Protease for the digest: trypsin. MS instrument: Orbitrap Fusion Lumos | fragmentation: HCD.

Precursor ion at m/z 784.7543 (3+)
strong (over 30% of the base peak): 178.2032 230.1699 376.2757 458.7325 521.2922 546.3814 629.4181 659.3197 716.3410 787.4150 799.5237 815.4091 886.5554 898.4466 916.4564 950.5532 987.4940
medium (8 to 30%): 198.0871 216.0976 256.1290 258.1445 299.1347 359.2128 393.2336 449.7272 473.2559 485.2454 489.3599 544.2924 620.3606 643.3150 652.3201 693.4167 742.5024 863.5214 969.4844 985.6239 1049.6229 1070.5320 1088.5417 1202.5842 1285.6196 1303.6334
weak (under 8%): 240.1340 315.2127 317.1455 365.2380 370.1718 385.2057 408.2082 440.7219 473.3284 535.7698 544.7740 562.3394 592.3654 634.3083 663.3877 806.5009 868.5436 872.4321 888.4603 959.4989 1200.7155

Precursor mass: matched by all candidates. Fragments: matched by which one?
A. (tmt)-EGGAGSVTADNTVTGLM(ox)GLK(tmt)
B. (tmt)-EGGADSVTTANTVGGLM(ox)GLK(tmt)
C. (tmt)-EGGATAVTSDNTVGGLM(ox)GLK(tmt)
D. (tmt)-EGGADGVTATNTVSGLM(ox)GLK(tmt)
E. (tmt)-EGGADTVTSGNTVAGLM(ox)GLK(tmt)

Selected: D, (tmt)-EGGADGVTATNTVSGLM(ox)GLK(tmt). Matches among the b and y ions: 12 for A, 10 for B, 9 for C, 19 for D and 10 for E.

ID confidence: very high, 99%
Assigned peaks: 198.0871 -> internal TN-H2O, 216.0976 -> internal TN, 230.1699 -> tag ion, 240.1340 -> internal GVT-H2O, 258.1445 -> internal GVT, 299.1347 -> internal TNT-H2O, 317.1455 -> internal TNT, 359.2128 -> b1, 376.2757 -> y1, 473.2559 -> b3, 489.3599 -> y2, 544.2924 -> b4, 546.3814 -> y3, 629.4181 -> y4-CH4SO, 659.3197 -> b5, 693.4167 -> y4, 716.3410 -> b6, 742.5024 -> y5-CH4SO, 787.4150 -> a7, 799.5237 -> y6-CH4SO, 806.5009 -> y5, 815.4091 -> b7, 863.5214 -> y6, 886.5554 -> y7-CH4SO, 888.4603 -> a8, 898.4466 -> b8-H2O, 916.4564 -> b8, 950.5532 -> y7, 959.4989 -> a9, 969.4844 -> b9-H2O, 985.6239 -> y8-CH4SO, 987.4940 -> b9, 1049.6229 -> y8, 1070.5320 -> b10-H2O, 1088.5417 -> b10, 1200.7155 -> y10-CH4SO, 1202.5842 -> b11, 1285.6196 -> b12-H2O, 1303.6334 -> b12